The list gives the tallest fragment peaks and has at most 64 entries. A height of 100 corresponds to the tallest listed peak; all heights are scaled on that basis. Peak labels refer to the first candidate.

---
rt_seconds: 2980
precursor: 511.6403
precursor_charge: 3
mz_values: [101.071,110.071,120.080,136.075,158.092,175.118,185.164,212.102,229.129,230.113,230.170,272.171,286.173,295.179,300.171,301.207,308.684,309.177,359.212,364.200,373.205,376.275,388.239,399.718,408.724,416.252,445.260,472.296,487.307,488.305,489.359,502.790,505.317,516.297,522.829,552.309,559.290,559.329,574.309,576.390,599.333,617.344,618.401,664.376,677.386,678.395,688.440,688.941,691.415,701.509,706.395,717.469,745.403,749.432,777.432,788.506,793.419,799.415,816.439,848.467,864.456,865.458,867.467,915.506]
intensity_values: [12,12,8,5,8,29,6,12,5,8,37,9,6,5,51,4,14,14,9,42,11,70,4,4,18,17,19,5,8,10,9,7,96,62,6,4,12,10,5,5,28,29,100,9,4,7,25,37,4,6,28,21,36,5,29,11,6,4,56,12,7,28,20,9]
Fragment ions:
376.275 → y1 +K(+229.16)
505.317 → y2 +E
618.401 → y3 +L
717.469 → y4 +V
788.506 → y5 +A
301.207 → b1 +(+229.16)-A
388.239 → b2 +S
445.260 → b3 +G
516.297 → b4 +A
617.344 → b5 +T
745.403 → b6 +Q
816.439 → b7 +A
915.506 → b8 +V
487.307 → y2-H2O
599.333 → b5-H2O
799.415 → b7-NH3
488.305 → a4
212.102 → int. TQ-H2O
230.113 → int. TQ
101.071 → immonium Q
230.170 → cleaved tag
Best hit: (+229.16)-ASGATQAVLEK(+229.16), probability 99%
Modifications: a TMT 6/10/11-plex tag on the N-terminus and a TMT 6/10/11-plex tag on K11
Calculated monoisotopic mass: 1531.8976 Da
Mass error: +1.0 ppm
Explained intensity: 53%
Neutral mass: 1531.899 Da
Termini: one end was not made by the enzyme
Order not shown by the fragments: none

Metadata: Species sampled: Felis catus. The sample: material: kidney cortex. The protease used was trypsin. The spectra were recorded on Orbitrap Fusion Lumos.